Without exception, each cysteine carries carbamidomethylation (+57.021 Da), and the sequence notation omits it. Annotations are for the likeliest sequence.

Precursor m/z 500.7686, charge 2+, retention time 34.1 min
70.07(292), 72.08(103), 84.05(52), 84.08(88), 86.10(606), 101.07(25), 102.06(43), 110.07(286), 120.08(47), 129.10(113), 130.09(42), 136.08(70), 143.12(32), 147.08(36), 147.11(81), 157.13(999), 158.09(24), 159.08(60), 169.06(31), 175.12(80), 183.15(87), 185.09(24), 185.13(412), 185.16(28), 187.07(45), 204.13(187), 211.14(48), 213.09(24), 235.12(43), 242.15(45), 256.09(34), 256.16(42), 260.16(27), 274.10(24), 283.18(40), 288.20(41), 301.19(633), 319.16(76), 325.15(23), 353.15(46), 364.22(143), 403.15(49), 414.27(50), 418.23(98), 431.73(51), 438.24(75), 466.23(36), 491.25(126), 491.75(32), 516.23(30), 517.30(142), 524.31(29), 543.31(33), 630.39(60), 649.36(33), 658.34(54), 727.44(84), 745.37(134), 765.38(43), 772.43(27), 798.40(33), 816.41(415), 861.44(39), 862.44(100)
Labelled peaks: 147.11 is y1+, 204.13 is y2+, 301.19 is y3+, 414.27 is y4+, 543.31 is y5+, 658.34 is y6+, 745.37 is y7+, 816.41 is y8+, 185.13 is b2+, 256.16 is b3+, 129.10 is y1-H2O+, 130.09 is y1-NH3+, 283.18 is y3-H2O+, 798.40 is y8-H2O+, 157.13 is a2+, 159.08 is internal AS, 183.15 is internal LP-CO, 211.14 is internal LP, 256.09 is internal ASD-H2O, 274.10 is internal ASD, 403.15 is internal ASDE, 70.07 is Imm-P, 84.05 is Imm-E-H2O, 84.08 is Imm-K-NH3, 86.10 is Imm-L/I, 102.06 is Imm-E
Peptide matches:
1) AIASDELPGK - secure, 99%
Formula: C43H73N11O16
Calculated monoisotopic mass: 999.5237 Da
Mass error: -1.0 ppm
Intensity explained: 67%
Backbone bonds with an ion: 8 of 9
Precursor neutral mass: 999.523 Da

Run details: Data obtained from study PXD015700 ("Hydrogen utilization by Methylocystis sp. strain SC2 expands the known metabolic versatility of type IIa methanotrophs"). The sample was obtained from Methylocystis hydrogenophila. Experimental condition: strain: SC2; material: cells. Protease for the digest: trypsin. Spectra were acquired on Q Exactive.